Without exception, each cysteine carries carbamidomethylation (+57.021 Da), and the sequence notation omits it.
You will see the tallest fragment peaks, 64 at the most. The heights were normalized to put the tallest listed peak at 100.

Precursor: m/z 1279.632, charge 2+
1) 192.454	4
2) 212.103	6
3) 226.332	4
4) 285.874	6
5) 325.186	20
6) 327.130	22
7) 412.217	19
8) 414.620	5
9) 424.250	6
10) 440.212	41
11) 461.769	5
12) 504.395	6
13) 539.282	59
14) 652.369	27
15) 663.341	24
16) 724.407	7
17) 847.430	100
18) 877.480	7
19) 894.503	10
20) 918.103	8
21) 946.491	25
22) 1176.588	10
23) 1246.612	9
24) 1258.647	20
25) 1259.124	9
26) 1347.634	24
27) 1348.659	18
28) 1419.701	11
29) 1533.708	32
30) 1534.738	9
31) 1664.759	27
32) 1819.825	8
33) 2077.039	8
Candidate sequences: {"DPNIVIAK[+43.0058]MDATANDVPSPYEVR": "confident"}
Share of listed intensity explained: 76%
Protein match: Protein disulfide-isomerase A3 (PDIA3, P30101)
Location: 426-448
Organism: Homo sapiens
Observed mass: 2557.249 Da
Order taken from the database: D1-N3, A7-K8, D10-A11, A13-D15, P17-S18, P19-R23
Explained peaks: 212.103 (int. PN); 325.186 (int. PNI); 327.130 (b3); 412.217 (a4); 440.212 (b4); 539.282 (b5); 652.369 (b6); 663.341 (y5); 847.430 (y7); 877.480 (b8-NH3); 894.503 (b8); 946.491 (y8); 1246.612 (y11); 1347.634 (y12); 1533.708 (y14); 1664.759 (y15)

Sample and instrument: The origin of the sample is Homo sapiens. Sample conditions: strain: LoVo. Proteins were digested with trypsin. Ion dissociation was performed by HCD.